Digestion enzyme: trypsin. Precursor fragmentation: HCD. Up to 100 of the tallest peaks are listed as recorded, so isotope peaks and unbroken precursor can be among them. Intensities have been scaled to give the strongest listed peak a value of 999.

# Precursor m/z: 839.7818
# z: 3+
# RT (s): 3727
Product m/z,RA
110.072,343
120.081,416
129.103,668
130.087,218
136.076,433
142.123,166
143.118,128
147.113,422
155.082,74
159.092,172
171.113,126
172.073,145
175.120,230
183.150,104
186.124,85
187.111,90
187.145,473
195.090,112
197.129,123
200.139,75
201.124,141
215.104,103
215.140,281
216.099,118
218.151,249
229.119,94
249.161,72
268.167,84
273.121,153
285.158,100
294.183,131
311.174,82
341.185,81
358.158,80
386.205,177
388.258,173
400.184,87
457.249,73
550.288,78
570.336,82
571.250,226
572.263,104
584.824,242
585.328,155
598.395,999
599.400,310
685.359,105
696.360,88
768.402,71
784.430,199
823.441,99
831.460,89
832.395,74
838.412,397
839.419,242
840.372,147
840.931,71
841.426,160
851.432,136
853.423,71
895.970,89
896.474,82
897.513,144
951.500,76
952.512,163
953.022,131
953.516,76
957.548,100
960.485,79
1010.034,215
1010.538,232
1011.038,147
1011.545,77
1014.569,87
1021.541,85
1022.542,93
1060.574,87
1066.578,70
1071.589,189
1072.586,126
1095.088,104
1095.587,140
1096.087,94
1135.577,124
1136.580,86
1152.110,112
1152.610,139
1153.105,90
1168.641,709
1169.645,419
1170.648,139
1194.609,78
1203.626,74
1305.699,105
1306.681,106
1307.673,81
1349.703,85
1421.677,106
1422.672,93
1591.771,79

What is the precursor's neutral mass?
It comes to 2516.324 Da, via (m/z − 1.00728) × 3.

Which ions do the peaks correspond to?
ion	m/z
y1 +K	147.113
y2 +A	218.151
y4 +GL	388.258
y6 +PL	598.395
y9 +PFD	957.548
y10 +G	1014.569
y11 +G	1071.589
y12 +P	1168.641
y12^2	584.824
y13 +H	1305.699
y16^2 +DKL	831.460
y19^2 +DLE	1010.034
y20^2 +L	1066.578
y21^2 +G	1095.088
y22^2 +N	1152.110
b2 +IT	215.140
b4 +NG	386.205
b10^2	550.288
b12 +LH	1349.703
b18^2	960.485
y1-H2O	129.103
y1-NH3	130.087
y2-H2O	200.139
y2-NH3	201.124
b2-H2O	197.129
b3-H2O	311.174
a2	187.145
internal-GL-CO	143.118
internal-PG	155.082
internal-GL	171.113
internal-NG	172.073
internal-TN	216.099
internal-LD	229.119
internal-PLG	268.167
internal-TNG	273.121
internal-NGL	285.158
internal-NGLD	400.184
internal-PGGPFD	571.250
imm. H	110.072
imm. F	120.081
y12^2+i	585.328
y6+i	599.400
y19^2+i	1010.538
y19^2+2i	1011.038
y19^2+3i	1011.545
y11+i	1072.586
y21^2+i	1095.587
y21^2+2i	1096.087
y22^2+i	1152.610
y22^2+2i	1153.105
y12+i	1169.645
y12+2i	1170.648

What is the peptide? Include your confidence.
{"ITNGLDLEDKLHPGGPFDPLGLAK": "high, 99%"}